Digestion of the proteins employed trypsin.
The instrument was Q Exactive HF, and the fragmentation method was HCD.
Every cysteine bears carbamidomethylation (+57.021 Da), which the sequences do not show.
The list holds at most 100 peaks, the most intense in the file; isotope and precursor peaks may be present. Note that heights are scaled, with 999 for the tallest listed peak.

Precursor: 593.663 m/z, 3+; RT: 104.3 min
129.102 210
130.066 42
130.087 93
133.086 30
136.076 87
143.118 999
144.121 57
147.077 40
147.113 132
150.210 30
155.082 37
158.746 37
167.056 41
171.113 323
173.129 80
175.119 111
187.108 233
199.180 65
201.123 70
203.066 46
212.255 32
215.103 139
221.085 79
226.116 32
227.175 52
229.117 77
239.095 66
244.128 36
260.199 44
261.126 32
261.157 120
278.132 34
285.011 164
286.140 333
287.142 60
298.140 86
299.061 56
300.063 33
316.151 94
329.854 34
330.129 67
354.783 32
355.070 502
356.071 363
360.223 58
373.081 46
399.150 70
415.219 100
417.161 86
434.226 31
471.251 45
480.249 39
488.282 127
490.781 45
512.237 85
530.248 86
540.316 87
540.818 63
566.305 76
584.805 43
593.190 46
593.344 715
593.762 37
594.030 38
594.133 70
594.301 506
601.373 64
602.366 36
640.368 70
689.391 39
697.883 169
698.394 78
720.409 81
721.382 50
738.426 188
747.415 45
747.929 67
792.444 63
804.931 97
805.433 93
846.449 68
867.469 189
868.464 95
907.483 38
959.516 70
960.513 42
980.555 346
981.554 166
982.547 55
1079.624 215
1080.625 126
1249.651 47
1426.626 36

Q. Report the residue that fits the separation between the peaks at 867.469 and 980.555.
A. For a gap of 113.086, the match is leucine or isoleucine (L/I), with residue mass 113.084.

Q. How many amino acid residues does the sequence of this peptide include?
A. A total of 16 residues.

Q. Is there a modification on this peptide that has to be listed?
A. No, nothing to report.

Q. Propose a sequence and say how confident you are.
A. GLDVDSLVIEHIQVNK [0.99]

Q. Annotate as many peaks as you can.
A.
| m/z | ion |
|---|---|
| 147.113 | y1 |
| 261.157 | y2 |
| 360.223 | y3 |
| 488.282 | y4 |
| 601.373 | y5 |
| 738.426 | y6 |
| 867.469 | y7 |
| 980.555 | y8 |
| 490.781 | y8^2+ |
| 1079.624 | y9 |
| 540.316 | y9^2+ |
| 640.368 | y11^2+ |
| 697.883 | y12^2+ |
| 747.415 | y13^2+ |
| 804.931 | y14^2+ |
| 171.113 | b2 |
| 286.140 | b3 |
| 129.102 | y1-H2O |
| 130.087 | y1-NH3 |
| 244.128 | y2-NH3 |
| 471.251 | y4-NH3 |
| 143.118 | a2 |
| 173.129 | int SL-CO |
| 187.108 | int DV-CO |
| 201.123 | int SL |
| 203.066 | int DS |
| 215.103 | int DV |
| 229.117 | int LD |
| 298.140 | int DSL-H2O |
| 316.151 | int DSL |
| 330.129 | int DVD |
| 415.219 | int VDSL |
| 417.161 | int DVDS |
| 144.121 | a2 isotope |
| 287.142 | b3 isotope |
| 540.818 | y9^2+ isotope |
| 805.433 | y14^2+ isotope |
| 981.554 | y8 isotope |
| 1080.625 | y9 isotope |